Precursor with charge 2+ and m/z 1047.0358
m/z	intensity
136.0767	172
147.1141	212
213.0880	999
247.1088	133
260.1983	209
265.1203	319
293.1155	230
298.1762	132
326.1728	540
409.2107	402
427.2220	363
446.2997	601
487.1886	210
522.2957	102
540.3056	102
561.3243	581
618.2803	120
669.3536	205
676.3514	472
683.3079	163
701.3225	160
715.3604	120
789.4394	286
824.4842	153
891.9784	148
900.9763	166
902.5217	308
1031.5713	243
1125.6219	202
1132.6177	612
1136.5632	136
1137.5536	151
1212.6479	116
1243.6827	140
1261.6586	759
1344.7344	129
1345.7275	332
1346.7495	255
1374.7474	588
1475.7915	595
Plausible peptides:
1) EYPDLTLETELIDN[Deamidated]SVLK (prob. 0.99)
Precursor error: +5.1 ppm; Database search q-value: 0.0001; Source protein: Isocitrate dehydrogenase [NAD] subunit 2, mitochondrial (IDH2, P28241); Protein positions: 225-242; Protein's organism: Saccharomyces cerevisiae; Order taken from the database: E1-Y2, P3-L5, S15-V16
Annotated peaks: 147.1141 -> y1+ +K; 260.1983 -> y2+ +L; 446.2997 -> y4+ +SV; 561.3243 -> y5+ +N[Deamidated]; 676.3514 -> y6+ +D; 789.4394 -> y7+ +I; 902.5217 -> y8+ +L; 1031.5713 -> y9+ +E; 1132.6177 -> y10+ +T; 1261.6586 -> y11+ +E; 1374.7474 -> y12+ +L; 1475.7915 -> y13+ +T; 900.9763 -> y16++ +PDL; 293.1155 -> b2+ +EY; 618.2803 -> b5+ +PDL; 891.9784 -> y16-H2O++; 487.1886 -> b4-H2O+; 701.3225 -> b6-H2O+; 265.1203 -> a2+; 213.0880 -> int(PD); 326.1728 -> int(PDL); 427.2220 -> int(PDLT); 540.3056 -> int(PDLTL); 669.3536 -> int(PDLTLE); 136.0767 -> imm(Y)

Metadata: Biological source: Saccharomyces cerevisiae. The sample: material: mitochondria; genotype: wild type; method: Orbitrap Exploris 480, DDA positive mode. The sample was digested using trypsin. How were the ions fragmented? By HCD.